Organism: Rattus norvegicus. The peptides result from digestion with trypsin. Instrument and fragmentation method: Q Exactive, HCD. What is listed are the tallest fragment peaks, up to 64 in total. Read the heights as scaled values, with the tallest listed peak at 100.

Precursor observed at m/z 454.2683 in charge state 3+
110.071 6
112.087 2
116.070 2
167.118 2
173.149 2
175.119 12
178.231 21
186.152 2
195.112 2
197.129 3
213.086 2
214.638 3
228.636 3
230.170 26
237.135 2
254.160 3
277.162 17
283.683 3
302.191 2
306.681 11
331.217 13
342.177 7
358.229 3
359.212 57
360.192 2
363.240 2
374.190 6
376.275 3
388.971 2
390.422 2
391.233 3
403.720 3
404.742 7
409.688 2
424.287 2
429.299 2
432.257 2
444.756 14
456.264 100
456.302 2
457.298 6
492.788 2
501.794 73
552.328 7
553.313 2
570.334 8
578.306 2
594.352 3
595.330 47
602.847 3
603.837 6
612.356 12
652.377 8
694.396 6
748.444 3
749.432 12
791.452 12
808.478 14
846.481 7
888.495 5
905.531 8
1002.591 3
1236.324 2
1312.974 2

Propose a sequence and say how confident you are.
[+229.1629]-EPPPVPRPSR
Match confidence: 0.99

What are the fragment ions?
imm R-NH3 = 112.09, internal PP-CO = 167.12, y1 = 175.12, internal PP = 195.11, internal PV = 197.13, cleaved tag = 230.17, internal PR = 254.16, y5(2+) = 306.68, a1 = 331.22, y3-NH3 = 342.18, b1 = 359.21, internal PPPV = 391.23, y7(2+) = 404.74, y8-NH3(2+) = 444.76, b2 = 456.26, b7-H2O(2+) = 492.79, b7(2+) = 501.79, b3 = 553.31, y5-H2O = 594.35, y5-NH3 = 595.33, y5 = 612.36, y6-NH3 = 694.40, b5 = 749.43, y7-NH3 = 791.45, y7 = 808.48, b6 = 846.48, y8-NH3 = 888.50, y8 = 905.53, b7 = 1002.59

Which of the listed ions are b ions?
b1, b2, b3, b5, b6 and b7.

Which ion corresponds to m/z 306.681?
The signal at m/z 306.681 is annotated y5(2+): the last 5 residues (PRPSR), charge 2+.

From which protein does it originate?
Cytoplasmic tRNA 2-thiolation protein 2 (Ctu2, Q3B7U4), residues 15 to 24.

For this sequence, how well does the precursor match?
The m/z calculates to 454.2681, so the error is +0.4 ppm.